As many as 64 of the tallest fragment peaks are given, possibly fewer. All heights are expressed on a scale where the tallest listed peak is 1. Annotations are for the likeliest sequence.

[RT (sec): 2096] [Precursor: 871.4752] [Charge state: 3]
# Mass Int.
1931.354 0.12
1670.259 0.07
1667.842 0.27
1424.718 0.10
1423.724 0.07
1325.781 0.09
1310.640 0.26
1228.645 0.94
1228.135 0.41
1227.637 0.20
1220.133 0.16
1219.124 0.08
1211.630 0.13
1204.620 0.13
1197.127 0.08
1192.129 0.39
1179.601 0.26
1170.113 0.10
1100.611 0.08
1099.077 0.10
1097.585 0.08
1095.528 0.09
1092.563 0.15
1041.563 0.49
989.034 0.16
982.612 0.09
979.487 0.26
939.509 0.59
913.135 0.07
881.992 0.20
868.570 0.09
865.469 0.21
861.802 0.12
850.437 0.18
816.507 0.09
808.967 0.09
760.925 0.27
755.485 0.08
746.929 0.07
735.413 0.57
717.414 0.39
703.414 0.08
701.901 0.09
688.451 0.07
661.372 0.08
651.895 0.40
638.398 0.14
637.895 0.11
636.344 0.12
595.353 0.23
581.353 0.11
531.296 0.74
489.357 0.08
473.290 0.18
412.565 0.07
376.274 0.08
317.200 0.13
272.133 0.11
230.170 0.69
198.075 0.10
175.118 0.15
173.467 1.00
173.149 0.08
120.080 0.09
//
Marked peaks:
- 175.118: y(1) +R
- 636.344: y(6)
- 735.413: y(7) +V
- 850.437: y(8) +D
- 979.487: y(9) +E
- 1092.563: y(10) +I
- 1179.601: y(11) +S
- 1310.640: y(12) +M
- 1423.724: y(13) +L
- 1667.842: y(15) +PF
- 1099.077: y(17) 2+ +D(cam)K(tmt)
- 317.200: b(1) +(tmt)-S
- 473.290: b(4) 2+ +VD(cam)K(tmt)
- 595.353: b(6) 2+ +PF
- 651.895: b(7) 2+ +L
- 717.414: b(8) 2+ +M
- 760.925: b(9) 2+ +S
- 881.992: b(11) 2+ +IE
- 939.509: b(12) 2+ +D
- 989.034: b(13) 2+ +V
- 272.133: y(3)-NH3
- 808.967: b(10)-NH3 2+
- 1097.585: b(15)-NH3 2+
- 865.469: precursor-H2O 3+
- 120.080: Imm-F
- 230.170: cleaved tag
- 1424.718: y(13) isotope
Sequence: (tmt)-SVD(cam)K(tmt)PFLMSIEDVFSIGGR 70%

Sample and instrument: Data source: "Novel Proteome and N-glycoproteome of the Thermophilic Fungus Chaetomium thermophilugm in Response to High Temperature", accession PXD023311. Organism(s): Thermochaetoides thermophila. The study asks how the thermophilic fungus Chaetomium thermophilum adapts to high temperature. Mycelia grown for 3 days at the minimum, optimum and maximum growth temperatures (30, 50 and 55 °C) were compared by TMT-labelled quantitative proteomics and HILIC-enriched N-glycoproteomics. The sample: strain: CGMCC 3.17990; material: mycelium; medium: CCM medium; time: 3 days growth; temperature: 30, 50 and 55 °C mixed in one TMT set; fraction: 17. Peptides were generated by digestion with trypsin. Instrument and fragmentation method: Q Exactive Plus, HCD.